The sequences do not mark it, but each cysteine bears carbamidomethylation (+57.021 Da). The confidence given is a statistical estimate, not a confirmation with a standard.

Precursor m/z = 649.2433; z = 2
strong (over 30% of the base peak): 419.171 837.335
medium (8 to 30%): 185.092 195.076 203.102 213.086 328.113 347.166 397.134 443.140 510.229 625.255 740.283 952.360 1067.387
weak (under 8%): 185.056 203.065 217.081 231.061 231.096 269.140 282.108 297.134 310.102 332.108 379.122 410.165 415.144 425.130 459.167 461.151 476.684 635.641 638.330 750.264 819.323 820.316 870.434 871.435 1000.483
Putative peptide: ETDDPDDYGDR (prob. 0.99)
Intensity explained: 79% | Organism: Homo sapiens | Measured neutral mass: 1296.472 Da
Peak labels: 837.335 is y7, 419.171 is y7 2+, 510.229 is y4, 328.113 is b3-H2O, 1067.387 is y9, 625.255 is y5, 740.283 is y6, 213.086 is b2-H2O, 347.166 is y3, 952.360 is y8, 443.140 is b4-H2O, 203.102 is a2, 231.061 is DD internal, 231.096 is b2, 819.323 is y7-H2O, 476.684 is y8 2+, 332.108 is TDD internal, 410.165 is y7-H2O 2+, 461.151 is b4, 820.316 is y7-NH3, 217.081 is TD internal, 203.065 is DD-CO internal

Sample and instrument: organism=Homo sapiens. Conditions of this sample: strain: BT-474; material: cultured breast cancer cells; extract: full proteome, hydrophilic strong anion exchange fractionation; fraction: 24. Peptide fragmentation: HCD.